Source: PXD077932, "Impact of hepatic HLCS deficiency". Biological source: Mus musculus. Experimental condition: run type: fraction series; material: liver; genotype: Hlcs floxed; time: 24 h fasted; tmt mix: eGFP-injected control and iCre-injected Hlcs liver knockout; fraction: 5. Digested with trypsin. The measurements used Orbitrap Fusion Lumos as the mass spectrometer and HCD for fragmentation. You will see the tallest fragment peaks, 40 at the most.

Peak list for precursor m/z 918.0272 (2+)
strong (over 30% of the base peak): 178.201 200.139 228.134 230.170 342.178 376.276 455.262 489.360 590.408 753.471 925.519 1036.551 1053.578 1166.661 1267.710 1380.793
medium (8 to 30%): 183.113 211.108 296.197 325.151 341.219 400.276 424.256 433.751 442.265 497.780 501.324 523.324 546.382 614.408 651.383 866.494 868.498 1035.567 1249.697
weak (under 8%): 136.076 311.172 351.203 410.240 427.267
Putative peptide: NINLLTIQGDYTLK[TMT6plex] 99%
Modified residues: a TMT 6/10/11-plex tag on K14 | Elemental formula: C80[13C]4H140N19[15N]O25 | Calculated mass: 1834.0403 Da | Intensity explained: 84% | Backbone bonds with an ion: 12 of 13 | Species: Mus musculus | Precursor neutral mass: 1834.040 Da
Identified fragments:
136.076  Imm-Y
200.139  a2
211.108  b2-NH3
228.134  b2
230.170  whole tag
325.151  b3-NH3
341.219  internal INL
342.178  b3
376.276  y1
427.267  a4
442.265  internal NLLT
455.262  b4
489.360  y2
590.408  y3
651.383  b6-H2O
753.471  y4
868.498  y5
925.519  y6
1035.567  y7-H2O
1036.551  y7-NH3
1053.578  y7
1166.661  y8
1249.697  y9-H2O
1267.710  y9
1380.793  y10